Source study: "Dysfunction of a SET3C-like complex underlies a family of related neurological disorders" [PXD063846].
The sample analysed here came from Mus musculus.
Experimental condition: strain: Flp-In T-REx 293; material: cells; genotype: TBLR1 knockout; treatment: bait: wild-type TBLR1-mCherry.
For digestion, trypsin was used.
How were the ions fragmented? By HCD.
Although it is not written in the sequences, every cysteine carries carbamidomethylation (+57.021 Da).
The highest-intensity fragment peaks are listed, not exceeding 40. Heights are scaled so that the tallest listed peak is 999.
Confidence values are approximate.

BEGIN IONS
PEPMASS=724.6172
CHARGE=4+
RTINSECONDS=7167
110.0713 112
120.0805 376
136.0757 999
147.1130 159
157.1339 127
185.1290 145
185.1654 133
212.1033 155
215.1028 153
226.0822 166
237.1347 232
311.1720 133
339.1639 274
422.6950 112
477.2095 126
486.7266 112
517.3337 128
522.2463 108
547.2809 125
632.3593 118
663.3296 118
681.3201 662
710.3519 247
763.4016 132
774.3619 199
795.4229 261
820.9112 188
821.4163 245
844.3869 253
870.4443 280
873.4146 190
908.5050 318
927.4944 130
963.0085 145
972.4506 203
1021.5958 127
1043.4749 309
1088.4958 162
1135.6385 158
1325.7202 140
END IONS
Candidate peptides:
1. VHTVEDYQAIVDAEW(kyn)NILYDKLEK (probable, 90%)
Mods: oxidation to kynurenine on W15; Theoretical neutral mass: 2894.4338 Da; Precursor mass error: +2.0 ppm; Intensity explained: 68%; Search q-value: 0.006; Species: Mus musculus
Explained peaks:
147.11: y_1
517.33: y_4
632.36: y_5
795.42: y_6
908.51: y_7
1021.60: y_8
1135.64: y_9
1325.72: y_10
763.40: y_12^2
820.91: y_13^2
870.44: y_14^2
237.13: b_2
681.32: b_6
844.39: b_7
422.70: b_7^2
972.45: b_8
486.73: b_8^2
1043.47: b_9
522.25: b_9^2
157.13: internal-AI-CO
185.13: internal-AI
215.10: internal-VD
110.07: Imm-H
136.08: Imm-Y
821.42: y_13^2 isotope